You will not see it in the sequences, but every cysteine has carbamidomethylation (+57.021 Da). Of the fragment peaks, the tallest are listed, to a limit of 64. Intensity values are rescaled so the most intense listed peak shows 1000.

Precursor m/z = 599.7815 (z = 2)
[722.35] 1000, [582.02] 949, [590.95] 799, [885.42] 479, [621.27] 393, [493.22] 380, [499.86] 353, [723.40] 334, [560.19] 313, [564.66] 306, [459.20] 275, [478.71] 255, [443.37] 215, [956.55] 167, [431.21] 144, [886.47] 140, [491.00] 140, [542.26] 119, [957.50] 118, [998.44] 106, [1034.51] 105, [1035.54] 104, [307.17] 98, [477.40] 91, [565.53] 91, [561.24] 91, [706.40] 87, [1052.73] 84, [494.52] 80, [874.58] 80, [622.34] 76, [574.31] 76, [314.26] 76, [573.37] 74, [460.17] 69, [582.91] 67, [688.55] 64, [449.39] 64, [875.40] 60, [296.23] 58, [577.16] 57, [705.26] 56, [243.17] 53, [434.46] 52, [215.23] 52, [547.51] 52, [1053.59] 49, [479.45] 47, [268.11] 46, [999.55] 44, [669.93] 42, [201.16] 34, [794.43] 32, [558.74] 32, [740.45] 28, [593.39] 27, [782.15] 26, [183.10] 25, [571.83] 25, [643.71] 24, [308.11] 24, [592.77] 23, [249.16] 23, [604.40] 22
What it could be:
1. EALYTQWCK (0.99)
PTMs: only the fixed ones
Monoisotopic mass: 1197.5488 Da
Bond coverage: 6 of 8
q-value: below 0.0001
Protein: Glycerol kinase (glpK, A0AAC9QXC0)
Location: 477-485
Taxon: Eubacterium limosum
Order not fixed by the main ion series: E1-A2, C8-K9
Fragment annotation:
183.10  b2-H2O
201.16  b2
296.23  b3-H2O
307.17  y2
314.26  b3
443.37  y6^2
459.20  b4-H2O
460.17  b4-H2O isotope
477.40  b4
493.22  y3
499.86  y7^2
560.19  b5-H2O
561.24  b5-H2O isotope
590.95  precursor-H2O^2
621.27  y4
622.34  y4 isotope
705.26  y5-NH3
706.40  b6
722.35  y5
723.40  y5 isotope
885.42  y6
886.47  y6 isotope
998.44  y7
999.55  y7 isotope
1034.51  b8-H2O

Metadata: The sample comes from Eubacterium limosum. The sample: strain: ATCC 8486; material: cells; medium: defined medium with 50 mM proline betaine; treatment: growth substrate proline betaine. Digestion protease: trypsin. Instrument of acquisition: Orbitrap Fusion. The fragment scans are low resolution (about ±0.5 m/z).